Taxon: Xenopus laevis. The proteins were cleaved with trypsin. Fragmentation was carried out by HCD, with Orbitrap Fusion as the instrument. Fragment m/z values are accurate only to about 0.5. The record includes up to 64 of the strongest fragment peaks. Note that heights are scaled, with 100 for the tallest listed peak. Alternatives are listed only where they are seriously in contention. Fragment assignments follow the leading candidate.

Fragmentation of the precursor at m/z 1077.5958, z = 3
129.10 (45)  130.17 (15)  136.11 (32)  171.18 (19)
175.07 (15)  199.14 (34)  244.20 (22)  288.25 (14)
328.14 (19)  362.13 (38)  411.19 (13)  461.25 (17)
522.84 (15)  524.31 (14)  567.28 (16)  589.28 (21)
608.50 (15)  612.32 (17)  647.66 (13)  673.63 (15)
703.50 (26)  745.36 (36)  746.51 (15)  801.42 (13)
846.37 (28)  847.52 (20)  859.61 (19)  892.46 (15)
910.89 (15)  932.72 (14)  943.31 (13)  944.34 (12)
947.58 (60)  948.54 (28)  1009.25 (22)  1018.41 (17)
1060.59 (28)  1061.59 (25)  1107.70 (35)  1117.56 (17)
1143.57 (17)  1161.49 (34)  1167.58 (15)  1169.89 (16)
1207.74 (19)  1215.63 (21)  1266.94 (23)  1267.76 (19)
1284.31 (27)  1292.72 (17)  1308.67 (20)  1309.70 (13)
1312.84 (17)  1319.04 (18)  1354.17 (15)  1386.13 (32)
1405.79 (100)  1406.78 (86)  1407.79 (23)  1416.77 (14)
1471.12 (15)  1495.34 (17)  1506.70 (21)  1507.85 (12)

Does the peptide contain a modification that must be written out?
Nope.

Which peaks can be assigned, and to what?
136.11 -> Y immonium, 171.18 -> a2, 175.07 -> y1, 199.14 -> b2, 288.25 -> y2, 362.13 -> b3, 461.25 -> b4, 589.28 -> y5, 608.50 -> b11²⁺, 703.50 -> y13²⁺, 745.36 -> y7, 746.51 -> y7 M+1, 846.37 -> y8, 947.58 -> y9, 948.54 -> y9 M+1, 1060.59 -> y10, 1207.74 -> y11, 1215.63 -> b11, 1308.67 -> y12, 1309.70 -> y12 M+1, 1386.13 -> y26²⁺, 1405.79 -> y13, 1406.78 -> y13 M+1, 1506.70 -> y14, 1507.85 -> y14 M+1

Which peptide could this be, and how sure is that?
VVYVFGPPVKEPPTDVTPTFLTTGVLSTLR (prob. 0.99)

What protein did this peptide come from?
GMP synthase [glutamine-hydrolyzing] (gmps.L, A0A1L8GAB6), residues 626 to 655; it is shared, with other genes numbering 1.

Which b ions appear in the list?
b2, b3, b4 and b11.